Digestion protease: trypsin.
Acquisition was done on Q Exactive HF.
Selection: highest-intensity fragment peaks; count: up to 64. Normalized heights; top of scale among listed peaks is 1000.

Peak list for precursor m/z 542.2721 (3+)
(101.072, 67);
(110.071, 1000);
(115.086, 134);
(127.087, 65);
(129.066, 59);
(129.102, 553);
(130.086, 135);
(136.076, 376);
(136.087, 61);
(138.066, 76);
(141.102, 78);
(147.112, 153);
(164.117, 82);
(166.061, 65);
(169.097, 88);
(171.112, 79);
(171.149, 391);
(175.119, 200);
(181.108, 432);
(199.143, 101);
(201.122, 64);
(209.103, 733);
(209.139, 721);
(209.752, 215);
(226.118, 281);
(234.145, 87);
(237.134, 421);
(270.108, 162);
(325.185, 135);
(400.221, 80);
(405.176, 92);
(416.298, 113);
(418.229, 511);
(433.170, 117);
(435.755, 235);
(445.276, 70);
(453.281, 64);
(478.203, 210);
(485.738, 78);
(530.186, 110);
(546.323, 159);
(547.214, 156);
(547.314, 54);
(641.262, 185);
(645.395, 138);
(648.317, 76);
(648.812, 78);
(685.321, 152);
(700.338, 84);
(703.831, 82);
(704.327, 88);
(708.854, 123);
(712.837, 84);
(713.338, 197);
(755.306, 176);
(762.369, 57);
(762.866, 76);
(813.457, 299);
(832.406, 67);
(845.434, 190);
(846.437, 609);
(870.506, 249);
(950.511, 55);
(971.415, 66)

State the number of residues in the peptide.
A total of 15 residues.

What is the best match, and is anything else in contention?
{"HAPGDYNPQVKPSSK": "99%"}

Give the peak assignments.
imm(H)	110.07
b2	209.10
y1-H2O	129.10
y4	418.23
a2	181.11
imm(Y)	136.08
int PQ	226.12
y8	870.51
y8++	435.76
b5	478.20
b6	641.26
b7	755.31
int PGD	270.11
y5	546.32
int PGDYN	547.21
y1	147.11
y6	645.40
y1-NH3	130.09
int PQV	325.19
y13++	708.85
int PGDY	433.17
int AP	169.10
y2	234.15
y13-NH3++	700.34
y4-H2O	400.22
int AP-CO	141.10
imm(Q)	101.07
int PQVK	453.28

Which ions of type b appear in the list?
b2, b5, b6 and b7.

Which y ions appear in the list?
y1, y2, y4, y5, y6, y8 and y13.

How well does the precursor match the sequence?
Referenced to the computed m/z of 542.2741, the error is -3.7 ppm.